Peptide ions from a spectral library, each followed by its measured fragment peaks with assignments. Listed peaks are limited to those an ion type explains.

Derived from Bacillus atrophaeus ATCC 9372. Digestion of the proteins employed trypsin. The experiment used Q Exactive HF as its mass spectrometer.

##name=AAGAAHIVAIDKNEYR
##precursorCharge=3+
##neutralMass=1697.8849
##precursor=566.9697
# ProductMz, int, ion
143.081, 2355, b2
175.119, 1142, y1
200.103, 1576, b3
253.129, 10000, b4-18
284.196, 1337, internal IVA
337.161, 1889, internal GAAH
338.180, 2605, y2
519.609, 1875, y14^3+
543.286, 2460, y15^3+
581.267, 2922, y4
602.321, 1110, y10-17^2+
610.832, 982, y10^2+
679.365, 3308, y11^2+
691.378, 923, b8
709.359, 2331, y5
714.875, 1228, y12^2+
762.419, 1367, b9
778.907, 4693, y14^2+
824.380, 2449, y6
937.466, 1210, y7
1008.514, 2778, y8
1107.588, 3914, y9
1220.646, 1333, y10
//
Estimated probability: 99%

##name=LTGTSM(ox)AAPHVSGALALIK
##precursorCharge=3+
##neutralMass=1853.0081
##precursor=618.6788
# ProductMz, int, ion
129.102, 10000, y1-18
130.086, 2500, y1-17
147.112, 5352, y1
187.143, 6431, y3^2+
197.127, 997, b2-18
215.138, 3074, b2
235.116, 855, internal PH
242.187, 1122, y2-18
244.166, 977, a3
260.196, 4280, y2
373.279, 1060, y3
377.148, 873, internal SM(ox)AA
553.337, 2715, y11^2+
624.374, 1514, y13^2+
649.313, 953, b14^2+
741.405, 2074, y15^2+
772.491, 3433, y8
788.438, 1908, y17-64^2+
820.434, 2754, y17^2+
820.939, 3127, y17^2+ 13C
870.965, 1638, y18^2+
871.558, 872, y9
1105.671, 7285, y11
1176.708, 1499, y12
//
Estimated probability: 99%

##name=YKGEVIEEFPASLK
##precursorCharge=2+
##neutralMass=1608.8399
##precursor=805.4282
# ProductMz, int, ion
129.102, 10000, y1-18
130.086, 562, y1-17
136.075, 1135, imm(Y)
147.113, 1000, y1
186.124, 176, internal KG
229.118, 322, internal EV
238.119, 292, internal PAS-18
256.129, 258, internal PAS
260.197, 439, y2
275.138, 994, b2-17
286.140, 523, internal GEV
292.165, 2737, b2
315.164, 204, internal KGE
347.229, 875, y3
349.186, 431, b3
369.212, 345, internal PASL
399.221, 331, internal GEVI
414.233, 361, internal KGEV
418.264, 230, y4
450.236, 374, a4
460.218, 236, b4-18
478.229, 895, b4
497.308, 351, y5-18
515.318, 4375, y5
549.302, 421, a5
577.297, 1117, b5
644.374, 285, y6-18
662.387, 1897, y6
690.380, 790, b6
715.385, 220, y13-17^2+
723.896, 1954, y13^2+
791.425, 1202, y7
819.416, 415, b7
902.450, 244, y8-18
920.471, 2769, y8
948.461, 230, b8
1033.554, 3665, y9
1095.534, 809, b9
1132.627, 1965, y10
1261.661, 670, y11
1263.636, 220, b11
1301.651, 180, y12-17
1318.687, 6011, y12
1350.653, 296, b12
//
Estimated probability: 99%

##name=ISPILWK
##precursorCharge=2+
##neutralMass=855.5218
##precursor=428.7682
# ProductMz, int, ion
60.045, 215, imm(S)
70.066, 7031, imm(P)
84.081, 713, imm(K-17)
86.097, 10000, imm(L/I)
129.102, 893, y1-18
130.087, 291, y1-17
147.113, 882, y1
159.090, 243, imm(W)
173.128, 3657, a2
183.149, 1591, internal PI-28
201.123, 2477, b2
211.144, 1458, internal PI
272.173, 571, internal LW-28
300.170, 275, internal LW
324.227, 1554, internal PIL
328.709, 4250, y5^2+
333.191, 2317, y2
372.226, 258, y6^2+
411.260, 370, b4
446.276, 2117, y3
559.359, 779, y4
656.411, 2032, y5
743.444, 276, y6
//
Estimated probability: 99%